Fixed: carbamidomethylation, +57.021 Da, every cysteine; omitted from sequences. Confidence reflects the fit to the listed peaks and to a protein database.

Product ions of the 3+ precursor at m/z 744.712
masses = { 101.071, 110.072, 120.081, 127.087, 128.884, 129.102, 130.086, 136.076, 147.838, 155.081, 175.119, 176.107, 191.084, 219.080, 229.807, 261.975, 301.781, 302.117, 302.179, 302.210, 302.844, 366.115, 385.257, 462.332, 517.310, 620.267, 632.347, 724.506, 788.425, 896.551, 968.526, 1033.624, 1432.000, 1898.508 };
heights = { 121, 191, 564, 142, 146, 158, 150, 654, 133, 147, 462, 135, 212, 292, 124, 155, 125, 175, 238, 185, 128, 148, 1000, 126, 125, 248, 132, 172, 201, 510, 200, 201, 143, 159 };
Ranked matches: {"M[Oxidation]AM[Oxidation]LQAYQTEHGDLLIPIR": 0.90}
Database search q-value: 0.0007
Protein match: Helicase-associated domain-containing protein (PTTT1_LOCUS14096, A0A8J9SIJ5)
Organism: Phaeodactylum tricornutum
Neutral mass: 2231.114 Da
Order not shown by the fragments: M1-A2, L4-Q8, T9-E10, G12-D13, P17-I18
Annotation: {"y1": 175.119, "y3": 385.257, "y6": 724.506, "y8": 896.551, "y9": 1033.624, "y9 2+": 517.310, "y11 2+": 632.347, "b2": 219.080, "b3": 366.115, "b2-CH4SO": 155.081, "b3-CH4SO": 302.117, "a2": 191.084, "imm. Q": 101.071, "imm. H": 110.072, "imm. Y": 136.076}

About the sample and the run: Material from Phaeodactylum tricornutum was analysed. Sample details: strain: Pt1 CCMP2561; material: cells; time: 7 days. Proteolysis: trypsin. Peptides were fragmented with HCD and the spectra were recorded on Q Exactive HF.